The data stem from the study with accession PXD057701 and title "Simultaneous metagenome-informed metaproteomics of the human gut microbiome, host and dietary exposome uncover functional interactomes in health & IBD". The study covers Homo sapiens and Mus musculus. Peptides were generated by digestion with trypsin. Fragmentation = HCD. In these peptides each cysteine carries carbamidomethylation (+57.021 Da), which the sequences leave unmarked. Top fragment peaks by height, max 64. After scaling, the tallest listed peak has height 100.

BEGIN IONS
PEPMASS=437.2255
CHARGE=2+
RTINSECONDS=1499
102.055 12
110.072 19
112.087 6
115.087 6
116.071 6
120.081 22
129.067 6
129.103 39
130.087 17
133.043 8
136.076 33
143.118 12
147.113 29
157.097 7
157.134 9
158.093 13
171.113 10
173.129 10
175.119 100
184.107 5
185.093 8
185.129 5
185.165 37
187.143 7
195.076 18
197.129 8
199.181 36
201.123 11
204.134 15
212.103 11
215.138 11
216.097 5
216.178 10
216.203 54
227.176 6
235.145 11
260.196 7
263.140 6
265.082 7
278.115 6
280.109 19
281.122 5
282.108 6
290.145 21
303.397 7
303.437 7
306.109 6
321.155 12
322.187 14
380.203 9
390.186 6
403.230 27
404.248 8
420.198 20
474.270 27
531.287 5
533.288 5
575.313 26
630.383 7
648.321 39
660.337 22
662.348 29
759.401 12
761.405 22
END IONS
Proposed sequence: NPSTALDR
Match confidence: 0.99
Mass error: +1.4 ppm; Explained intensity: 31%; Bonds covered: 7 of 7; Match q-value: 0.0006; Observed mass: 872.436 Da; Residues whose order the peaks leave open: none
Assigned peaks: {"175.119": "y1", "662.348": "y6", "403.230": "y3", "474.270": "y4", "575.313": "y5", "290.145": "y2", "195.076": "b2-NH3", "158.093": "y1-NH3", "759.401": "y7", "212.103": "b2", "380.203": "y7++", "282.108": "b3-NH3", "112.087": "imm. R-NH3", "184.107": "a2", "281.122": "b3-H2O"}